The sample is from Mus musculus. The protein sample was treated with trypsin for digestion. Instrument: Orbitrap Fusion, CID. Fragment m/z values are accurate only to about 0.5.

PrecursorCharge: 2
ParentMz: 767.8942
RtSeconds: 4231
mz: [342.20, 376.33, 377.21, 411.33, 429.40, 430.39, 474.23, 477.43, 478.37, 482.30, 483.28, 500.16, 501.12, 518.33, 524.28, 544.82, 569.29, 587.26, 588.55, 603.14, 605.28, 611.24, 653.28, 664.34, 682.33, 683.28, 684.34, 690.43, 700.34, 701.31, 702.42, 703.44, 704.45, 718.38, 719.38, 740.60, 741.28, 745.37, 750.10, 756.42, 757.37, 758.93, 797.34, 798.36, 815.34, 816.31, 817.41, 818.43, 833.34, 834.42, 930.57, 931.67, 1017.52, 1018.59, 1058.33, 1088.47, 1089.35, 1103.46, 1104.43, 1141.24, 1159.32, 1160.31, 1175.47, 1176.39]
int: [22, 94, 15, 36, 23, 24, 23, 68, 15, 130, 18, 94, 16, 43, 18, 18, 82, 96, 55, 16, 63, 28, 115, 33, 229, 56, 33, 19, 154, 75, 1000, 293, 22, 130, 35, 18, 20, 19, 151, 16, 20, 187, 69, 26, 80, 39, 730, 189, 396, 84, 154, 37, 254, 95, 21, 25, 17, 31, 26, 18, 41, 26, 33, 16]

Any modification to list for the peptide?
Yes, it has a TMT 6/10/11-plex tag on K12.

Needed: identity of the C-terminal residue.
Lysine (K)

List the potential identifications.
ETESASLDPQTK(+229.16)
Probability correct: 0.99

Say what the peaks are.
ion	m/z
y4	702.42
y5	817.41
b8	833.34
y7	1017.52
y5 13C	818.43
precursor-H2O++	758.93
b7-H2O	700.34
y6	930.57
b7	718.38
b6-H2O	587.26
y7 13C	1018.59
b5-H2O	500.16
y1	376.33
b8 13C	834.42
b8-H2O	815.34
b7-H2O 13C	701.31
y2	477.43
b6	605.28
b5	518.33
b8-H2O 13C	816.31
y6 13C	931.67
b7 13C	719.38
b3-H2O	342.20
b5-H2O 13C	501.12
y2 13C	478.37
y1 13C	377.21